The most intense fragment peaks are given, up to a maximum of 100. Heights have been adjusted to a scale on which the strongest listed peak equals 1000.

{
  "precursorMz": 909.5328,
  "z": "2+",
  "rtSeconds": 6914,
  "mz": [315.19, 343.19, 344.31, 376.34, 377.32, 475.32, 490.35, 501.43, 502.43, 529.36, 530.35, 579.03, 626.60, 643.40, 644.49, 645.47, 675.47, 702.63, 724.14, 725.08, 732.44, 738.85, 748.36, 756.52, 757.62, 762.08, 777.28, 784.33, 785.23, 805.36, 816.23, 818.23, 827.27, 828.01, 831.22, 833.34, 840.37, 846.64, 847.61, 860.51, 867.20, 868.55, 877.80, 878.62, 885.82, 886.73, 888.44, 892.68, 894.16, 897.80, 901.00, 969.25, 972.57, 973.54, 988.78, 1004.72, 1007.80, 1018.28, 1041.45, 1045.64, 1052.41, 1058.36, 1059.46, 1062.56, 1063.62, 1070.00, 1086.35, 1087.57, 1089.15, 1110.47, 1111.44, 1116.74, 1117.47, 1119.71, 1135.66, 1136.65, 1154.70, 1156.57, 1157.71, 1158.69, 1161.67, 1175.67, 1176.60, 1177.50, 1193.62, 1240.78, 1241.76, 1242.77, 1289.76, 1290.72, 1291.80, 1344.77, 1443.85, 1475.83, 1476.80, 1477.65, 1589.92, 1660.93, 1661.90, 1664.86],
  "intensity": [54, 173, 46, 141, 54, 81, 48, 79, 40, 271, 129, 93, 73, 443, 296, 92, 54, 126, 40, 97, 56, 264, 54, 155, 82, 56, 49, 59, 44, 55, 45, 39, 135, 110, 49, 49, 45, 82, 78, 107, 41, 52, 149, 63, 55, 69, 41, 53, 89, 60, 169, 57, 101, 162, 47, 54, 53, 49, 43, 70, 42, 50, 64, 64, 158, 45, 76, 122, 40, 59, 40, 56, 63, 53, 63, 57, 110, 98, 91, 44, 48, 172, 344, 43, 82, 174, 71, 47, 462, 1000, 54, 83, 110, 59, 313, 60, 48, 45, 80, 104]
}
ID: (tmt)-IWPGYSELPAVK(tmt)
Reliability: almost certain, 99%
PTMs: a TMT 6/10/11-plex tag on the N-terminus and a TMT 6/10/11-plex tag on K12; Molecular formula: C82[13C]8H138N16[15N]2O21; Error: +1.0 ppm; Intensity explained: 26%; Taxon: Homo sapiens; Measured neutral mass: 1817.051 Da
Labelled peaks:
y10 1289.76
y4 643.40
b2 529.36
b1 343.19
b8 1175.67
y5 756.52
y1 376.34
b2 isotope 530.35
y7 972.57
b5 846.64
y5 isotope 757.62
y2 475.32
a2 501.43
b7 1062.56
y8 1135.66
y11 1475.83
a1 315.19
y6-NH3 868.55

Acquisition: Origin (species): Homo sapiens. Protein cleavage by trypsin. Peptides were fragmented with CID and the spectra were recorded on Orbitrap Fusion Lumos. The fragment scans are low resolution (about ±0.5 m/z).